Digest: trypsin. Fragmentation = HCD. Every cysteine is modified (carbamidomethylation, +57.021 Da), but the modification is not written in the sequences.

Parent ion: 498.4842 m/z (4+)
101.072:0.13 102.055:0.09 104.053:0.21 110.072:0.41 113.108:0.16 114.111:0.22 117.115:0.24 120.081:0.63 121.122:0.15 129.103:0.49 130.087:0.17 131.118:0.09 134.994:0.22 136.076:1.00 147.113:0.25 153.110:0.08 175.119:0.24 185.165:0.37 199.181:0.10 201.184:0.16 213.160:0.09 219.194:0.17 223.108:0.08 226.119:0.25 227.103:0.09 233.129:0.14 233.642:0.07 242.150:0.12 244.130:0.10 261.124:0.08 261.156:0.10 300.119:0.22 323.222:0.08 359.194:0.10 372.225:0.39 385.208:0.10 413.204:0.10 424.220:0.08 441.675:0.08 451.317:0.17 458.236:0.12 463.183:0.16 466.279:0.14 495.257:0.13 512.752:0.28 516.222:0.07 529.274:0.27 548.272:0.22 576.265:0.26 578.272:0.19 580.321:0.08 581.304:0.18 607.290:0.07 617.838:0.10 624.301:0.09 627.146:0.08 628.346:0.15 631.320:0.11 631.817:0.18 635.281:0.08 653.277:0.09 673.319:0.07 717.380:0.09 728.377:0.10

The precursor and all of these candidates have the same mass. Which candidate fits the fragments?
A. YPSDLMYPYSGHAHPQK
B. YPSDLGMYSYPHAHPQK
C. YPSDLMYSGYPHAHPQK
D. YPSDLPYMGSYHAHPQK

YPSDLPYMGSYHAHPQK, listed as D. b and y ion matches: 9 for A, 8 for B, 8 for C and 11 for D.

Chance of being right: 0.99
Annotated peaks:
m/z 147.113: y1
m/z 372.225: y3
m/z 580.321: y5
m/z 717.380: y6
m/z 359.194: y6^2
m/z 512.752: y9^2
m/z 578.272: y10^2
m/z 261.124: b2
m/z 463.183: b4
m/z 576.265: b5
m/z 673.319: b6
m/z 129.103: y1-18
m/z 130.087: y1-17
m/z 233.129: a2
m/z 548.272: a5
m/z 300.119: internal-PSD
m/z 413.204: internal-PSDL
m/z 101.072: Q immonium
m/z 104.053: M immonium
m/z 110.072: H immonium
m/z 136.076: Y immonium